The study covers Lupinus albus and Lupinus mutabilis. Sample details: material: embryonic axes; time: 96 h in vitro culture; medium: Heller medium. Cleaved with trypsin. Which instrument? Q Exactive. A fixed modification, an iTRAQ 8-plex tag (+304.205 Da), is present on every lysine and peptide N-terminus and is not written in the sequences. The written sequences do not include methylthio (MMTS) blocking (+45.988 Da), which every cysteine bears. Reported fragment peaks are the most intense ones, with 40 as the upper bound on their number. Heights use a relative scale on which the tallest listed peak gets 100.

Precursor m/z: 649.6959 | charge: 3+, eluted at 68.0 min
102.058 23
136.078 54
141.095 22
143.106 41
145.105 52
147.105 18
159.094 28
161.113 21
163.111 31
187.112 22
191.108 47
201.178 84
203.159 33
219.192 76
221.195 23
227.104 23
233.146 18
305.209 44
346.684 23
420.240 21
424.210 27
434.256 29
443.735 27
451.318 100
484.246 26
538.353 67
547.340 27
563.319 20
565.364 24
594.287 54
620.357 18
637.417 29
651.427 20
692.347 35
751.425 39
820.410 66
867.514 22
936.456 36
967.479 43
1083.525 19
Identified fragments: 451.318 (y1), 538.353 (y2), 637.417 (y3), 867.514 (y5), 434.256 (y5++), 563.319 (b3), 692.347 (b4), 820.410 (b5), 967.479 (b6)
Leading candidate: SGNEQFLTEVSK (confident, 99%)
Elemental formula: C71[13C]14H139N21[15N]2O28; Calculated monoisotopic mass: 1946.0570 Da; Intensity explained: 29%; Bond coverage: 8 of 11; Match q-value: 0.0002; Protein: Dolichyl-diphosphooligosaccharide--protein glycosyltransferase 48 kDa subunit (LLUT_LOCUS30284, A0AAV1Y5F5); Observed mass: 1946.066 Da; Residues whose order the peaks leave open: S1-N3, T8-E9